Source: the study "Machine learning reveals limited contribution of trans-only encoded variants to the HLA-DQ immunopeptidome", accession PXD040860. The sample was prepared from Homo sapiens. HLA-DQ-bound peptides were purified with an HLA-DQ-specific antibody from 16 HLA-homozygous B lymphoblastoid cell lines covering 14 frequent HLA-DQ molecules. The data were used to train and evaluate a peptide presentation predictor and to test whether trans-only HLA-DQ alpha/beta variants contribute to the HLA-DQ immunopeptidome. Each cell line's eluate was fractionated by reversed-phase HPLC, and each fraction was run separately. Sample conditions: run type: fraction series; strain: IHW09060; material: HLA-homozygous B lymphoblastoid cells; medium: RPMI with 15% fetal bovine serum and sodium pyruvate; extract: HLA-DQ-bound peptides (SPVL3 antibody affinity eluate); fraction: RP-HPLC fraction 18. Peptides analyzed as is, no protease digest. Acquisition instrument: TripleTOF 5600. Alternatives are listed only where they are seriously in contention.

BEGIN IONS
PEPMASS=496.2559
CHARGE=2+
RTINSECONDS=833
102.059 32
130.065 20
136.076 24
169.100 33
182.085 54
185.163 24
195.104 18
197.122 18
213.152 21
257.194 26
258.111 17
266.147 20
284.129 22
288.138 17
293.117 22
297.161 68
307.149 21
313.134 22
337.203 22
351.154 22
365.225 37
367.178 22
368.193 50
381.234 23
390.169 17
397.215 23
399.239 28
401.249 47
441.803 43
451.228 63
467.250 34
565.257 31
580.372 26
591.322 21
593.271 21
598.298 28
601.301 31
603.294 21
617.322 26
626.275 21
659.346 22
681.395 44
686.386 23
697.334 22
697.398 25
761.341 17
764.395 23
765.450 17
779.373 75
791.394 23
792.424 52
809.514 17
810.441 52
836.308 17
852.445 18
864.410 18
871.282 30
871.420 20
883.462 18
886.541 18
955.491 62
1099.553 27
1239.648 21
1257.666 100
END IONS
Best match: VIDANSPLY
Match confidence: 40%
Runners-up: VIEGVNTPY (10%); VLPAQATEY (10%)
Measured neutral mass: 990.497 Da
Identified fragments, assuming the first: y1 at 182.085; y5 at 593.271; y7 at 779.373; b2 at 213.152; b4 at 399.239; b7 at 697.334; b8 at 810.441; y7-H2O at 761.341; b8-H2O at 792.424; a2 at 185.163; imm. Y at 136.076